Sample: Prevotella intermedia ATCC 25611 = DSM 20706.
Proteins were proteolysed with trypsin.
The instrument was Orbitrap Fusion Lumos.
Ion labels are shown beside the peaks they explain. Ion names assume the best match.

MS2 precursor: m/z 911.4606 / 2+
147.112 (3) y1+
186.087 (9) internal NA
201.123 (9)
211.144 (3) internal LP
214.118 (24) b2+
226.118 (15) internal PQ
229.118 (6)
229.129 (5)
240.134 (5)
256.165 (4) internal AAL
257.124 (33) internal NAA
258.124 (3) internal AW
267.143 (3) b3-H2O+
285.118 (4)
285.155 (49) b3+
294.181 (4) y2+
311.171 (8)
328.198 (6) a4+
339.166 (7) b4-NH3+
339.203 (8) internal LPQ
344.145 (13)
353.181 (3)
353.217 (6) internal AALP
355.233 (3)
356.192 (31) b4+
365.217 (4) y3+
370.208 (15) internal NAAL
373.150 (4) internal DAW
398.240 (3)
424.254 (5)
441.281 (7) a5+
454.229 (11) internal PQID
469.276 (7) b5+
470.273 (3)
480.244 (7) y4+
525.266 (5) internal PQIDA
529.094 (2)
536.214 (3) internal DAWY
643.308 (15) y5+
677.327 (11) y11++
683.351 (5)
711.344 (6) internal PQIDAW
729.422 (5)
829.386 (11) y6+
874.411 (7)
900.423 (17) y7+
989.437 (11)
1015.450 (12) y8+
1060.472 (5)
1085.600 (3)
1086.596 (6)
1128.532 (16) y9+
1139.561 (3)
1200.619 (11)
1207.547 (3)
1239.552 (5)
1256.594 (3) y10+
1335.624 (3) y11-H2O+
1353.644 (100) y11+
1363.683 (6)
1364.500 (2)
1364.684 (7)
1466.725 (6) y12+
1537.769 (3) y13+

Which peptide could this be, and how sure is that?
VNAALPQIDAWYDAFK - 99%
Another precursor seems to contribute: DIDLYDDQIELLQAR (2+, m/z 910.46): b2+ 229.118, b3+ 344.145, y6+ 729.422, y9+ 1085.600, y10+ 1200.619, y11+ 1363.683